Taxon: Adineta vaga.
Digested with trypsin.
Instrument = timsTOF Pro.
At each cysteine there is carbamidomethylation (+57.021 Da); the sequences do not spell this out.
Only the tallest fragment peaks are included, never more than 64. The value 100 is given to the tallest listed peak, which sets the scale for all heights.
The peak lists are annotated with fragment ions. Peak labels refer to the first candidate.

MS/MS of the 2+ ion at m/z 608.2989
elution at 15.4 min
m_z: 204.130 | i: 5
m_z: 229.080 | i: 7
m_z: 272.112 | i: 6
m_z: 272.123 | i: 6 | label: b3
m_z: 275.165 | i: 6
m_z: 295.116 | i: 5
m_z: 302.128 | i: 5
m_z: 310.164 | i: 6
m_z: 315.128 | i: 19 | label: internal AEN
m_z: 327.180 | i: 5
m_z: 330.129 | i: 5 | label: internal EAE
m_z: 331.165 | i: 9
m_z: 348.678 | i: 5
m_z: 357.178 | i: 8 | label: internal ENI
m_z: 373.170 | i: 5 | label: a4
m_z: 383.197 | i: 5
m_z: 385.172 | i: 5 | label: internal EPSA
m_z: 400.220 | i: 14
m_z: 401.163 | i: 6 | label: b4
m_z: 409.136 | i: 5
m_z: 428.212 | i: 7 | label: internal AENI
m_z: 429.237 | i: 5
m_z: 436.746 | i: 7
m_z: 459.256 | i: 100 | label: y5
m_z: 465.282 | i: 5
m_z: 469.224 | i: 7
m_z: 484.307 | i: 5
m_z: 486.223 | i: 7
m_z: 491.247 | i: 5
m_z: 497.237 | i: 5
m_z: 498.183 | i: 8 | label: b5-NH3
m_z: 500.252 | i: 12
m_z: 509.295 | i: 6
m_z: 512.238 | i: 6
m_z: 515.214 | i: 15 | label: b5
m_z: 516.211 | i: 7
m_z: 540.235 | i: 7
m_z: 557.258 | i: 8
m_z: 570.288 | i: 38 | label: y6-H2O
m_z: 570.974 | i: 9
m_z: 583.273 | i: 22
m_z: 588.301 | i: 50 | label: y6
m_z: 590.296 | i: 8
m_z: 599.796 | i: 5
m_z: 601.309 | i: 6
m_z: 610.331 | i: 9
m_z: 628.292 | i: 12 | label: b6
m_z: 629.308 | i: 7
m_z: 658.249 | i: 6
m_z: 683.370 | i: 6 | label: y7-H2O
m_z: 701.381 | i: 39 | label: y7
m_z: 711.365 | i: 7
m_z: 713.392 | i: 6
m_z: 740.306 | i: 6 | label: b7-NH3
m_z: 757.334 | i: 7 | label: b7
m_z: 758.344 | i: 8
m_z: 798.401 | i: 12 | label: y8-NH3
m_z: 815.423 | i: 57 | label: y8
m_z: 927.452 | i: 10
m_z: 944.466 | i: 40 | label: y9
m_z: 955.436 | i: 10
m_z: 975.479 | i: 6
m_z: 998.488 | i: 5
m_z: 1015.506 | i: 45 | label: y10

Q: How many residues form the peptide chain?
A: It contains 12 residues.

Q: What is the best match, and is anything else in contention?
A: AEAENIEPSAGK, probability 0.99

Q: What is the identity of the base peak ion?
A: The peak at m/z 459.256 is the ion y5, which here means the last 5 residues (PSAGK), charge 1+.

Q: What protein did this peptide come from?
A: Nuclear transcription factor Y subunit gamma (EDS130_LOCUS14031, A0A814JNH1, Adineta ricciae), residues 6 to 17; it is shared, with other genes numbering 6.

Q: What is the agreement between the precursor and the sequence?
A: The error is +4.4 ppm relative to the theoretical m/z of 608.2962.